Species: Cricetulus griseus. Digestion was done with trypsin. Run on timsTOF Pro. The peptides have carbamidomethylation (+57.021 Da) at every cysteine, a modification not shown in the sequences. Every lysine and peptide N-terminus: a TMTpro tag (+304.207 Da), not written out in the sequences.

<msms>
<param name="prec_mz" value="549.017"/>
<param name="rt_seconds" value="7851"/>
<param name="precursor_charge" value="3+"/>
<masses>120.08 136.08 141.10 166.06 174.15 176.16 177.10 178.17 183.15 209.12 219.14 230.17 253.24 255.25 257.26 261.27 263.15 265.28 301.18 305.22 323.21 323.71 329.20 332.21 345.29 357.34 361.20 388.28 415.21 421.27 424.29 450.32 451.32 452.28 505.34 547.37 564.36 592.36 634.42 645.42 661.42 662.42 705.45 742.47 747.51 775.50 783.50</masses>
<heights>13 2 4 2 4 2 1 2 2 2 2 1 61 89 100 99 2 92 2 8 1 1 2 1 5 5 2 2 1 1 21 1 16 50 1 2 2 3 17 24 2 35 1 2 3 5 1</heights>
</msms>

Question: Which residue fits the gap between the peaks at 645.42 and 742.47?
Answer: Between the peaks lies a gap of 97.05, matching proline (P), for which the residue mass is 97.05.

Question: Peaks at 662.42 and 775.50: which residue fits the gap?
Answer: The spacing of 113.08 matches leucine or isoleucine (L/I), whose residue mass is 113.08.

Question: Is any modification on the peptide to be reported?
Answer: The answer is no.

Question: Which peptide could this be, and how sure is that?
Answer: FPLLQPPPK
Reliability: very strong
Competing matches: none found

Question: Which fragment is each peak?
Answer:
F immonium	120.08
y(3)²⁺	323.21
a(1)	424.29
y(1)	451.32
b(1)	452.28
a(3)	634.42
y(3)	645.42
b(3)	662.42
y(4)	742.47
a(4)	747.51
b(4)	775.50

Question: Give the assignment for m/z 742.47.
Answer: m/z 742.47 is identified as y(4), representing the last 4 residues (PPPK), charge 1+.

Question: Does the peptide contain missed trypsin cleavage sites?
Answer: None were missed.